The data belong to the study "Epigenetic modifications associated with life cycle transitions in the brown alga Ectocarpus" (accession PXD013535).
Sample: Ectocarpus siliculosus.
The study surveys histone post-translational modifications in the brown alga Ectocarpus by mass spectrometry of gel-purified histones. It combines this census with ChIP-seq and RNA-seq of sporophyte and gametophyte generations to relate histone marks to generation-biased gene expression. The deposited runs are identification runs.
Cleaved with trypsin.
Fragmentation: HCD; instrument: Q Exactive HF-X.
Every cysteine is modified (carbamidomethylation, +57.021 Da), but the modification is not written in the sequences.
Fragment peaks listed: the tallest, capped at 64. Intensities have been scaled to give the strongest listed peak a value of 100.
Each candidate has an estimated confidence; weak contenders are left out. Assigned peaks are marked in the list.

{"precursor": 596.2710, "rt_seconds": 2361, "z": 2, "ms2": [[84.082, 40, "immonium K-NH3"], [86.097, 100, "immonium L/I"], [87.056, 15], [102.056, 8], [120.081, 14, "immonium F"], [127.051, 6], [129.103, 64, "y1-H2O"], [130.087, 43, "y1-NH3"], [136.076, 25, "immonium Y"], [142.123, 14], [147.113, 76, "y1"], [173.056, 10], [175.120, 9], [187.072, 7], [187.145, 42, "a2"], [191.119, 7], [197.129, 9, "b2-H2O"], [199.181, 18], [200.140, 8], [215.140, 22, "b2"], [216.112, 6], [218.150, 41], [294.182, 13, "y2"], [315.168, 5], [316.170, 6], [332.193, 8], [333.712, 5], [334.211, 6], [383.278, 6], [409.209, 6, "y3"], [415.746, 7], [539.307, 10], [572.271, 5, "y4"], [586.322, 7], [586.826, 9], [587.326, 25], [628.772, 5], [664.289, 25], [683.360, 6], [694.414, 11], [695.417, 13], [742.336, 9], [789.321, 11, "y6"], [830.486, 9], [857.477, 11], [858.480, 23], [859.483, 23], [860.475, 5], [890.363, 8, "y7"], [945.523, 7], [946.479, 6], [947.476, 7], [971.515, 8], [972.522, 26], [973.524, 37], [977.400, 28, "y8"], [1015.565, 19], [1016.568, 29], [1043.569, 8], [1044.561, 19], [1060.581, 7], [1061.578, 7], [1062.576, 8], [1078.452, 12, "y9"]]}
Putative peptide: ITSTGCYDFK (prob. 99%)
PTMs: only the fixed ones; Chemical formula: C52H78N12O18S; Precursor mass error: -0.3 ppm; Share of listed intensity explained: 47%; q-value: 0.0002; Source protein: NosD copper-binding protein (Esi_0395_0016, D7G073); Protein positions: 210-219; Species: Ectocarpus siliculosus; Residues the ladder does not order: G5-C6